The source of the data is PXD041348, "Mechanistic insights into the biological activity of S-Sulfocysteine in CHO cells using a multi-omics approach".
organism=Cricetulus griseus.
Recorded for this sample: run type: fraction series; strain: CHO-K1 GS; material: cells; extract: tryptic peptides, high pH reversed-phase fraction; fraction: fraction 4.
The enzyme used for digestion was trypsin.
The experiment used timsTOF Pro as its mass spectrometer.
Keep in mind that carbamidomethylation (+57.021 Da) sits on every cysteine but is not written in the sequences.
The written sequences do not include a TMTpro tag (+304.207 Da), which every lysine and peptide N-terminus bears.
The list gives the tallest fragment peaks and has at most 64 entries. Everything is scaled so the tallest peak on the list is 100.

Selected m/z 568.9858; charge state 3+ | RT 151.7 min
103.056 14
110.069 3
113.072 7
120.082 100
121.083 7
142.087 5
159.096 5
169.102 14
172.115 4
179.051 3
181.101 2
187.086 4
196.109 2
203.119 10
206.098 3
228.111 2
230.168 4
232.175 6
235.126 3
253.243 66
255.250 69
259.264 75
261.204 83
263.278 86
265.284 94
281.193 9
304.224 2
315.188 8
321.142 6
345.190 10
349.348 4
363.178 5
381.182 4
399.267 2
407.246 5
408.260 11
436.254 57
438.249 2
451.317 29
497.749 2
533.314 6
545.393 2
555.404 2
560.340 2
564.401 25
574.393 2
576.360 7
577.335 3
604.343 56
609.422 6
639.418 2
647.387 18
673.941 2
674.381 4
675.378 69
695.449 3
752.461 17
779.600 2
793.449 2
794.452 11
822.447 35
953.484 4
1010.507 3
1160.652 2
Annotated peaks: 120.082 -> Imm-F, 675.378 -> b4, 436.254 -> b1, 604.343 -> b3, 822.447 -> b5, 451.317 -> y1, 564.401 -> y2, 647.387 -> a4, 752.461 -> y4, 794.452 -> a5, 408.260 -> a1, 953.484 -> b6, 1010.507 -> b7
Peptide call: MPAAFMGMLK 99%
Modified residues: only the fixed ones
Chemical formula: C65[13C]14H131N13[15N]4O17S3
Precursor mass error: -3.9 ppm
Share of listed intensity explained: 39%
Backbone bonds with an ion: 8 of 9
Neutral mass: 1703.936 Da
Order taken from the database: P2-A3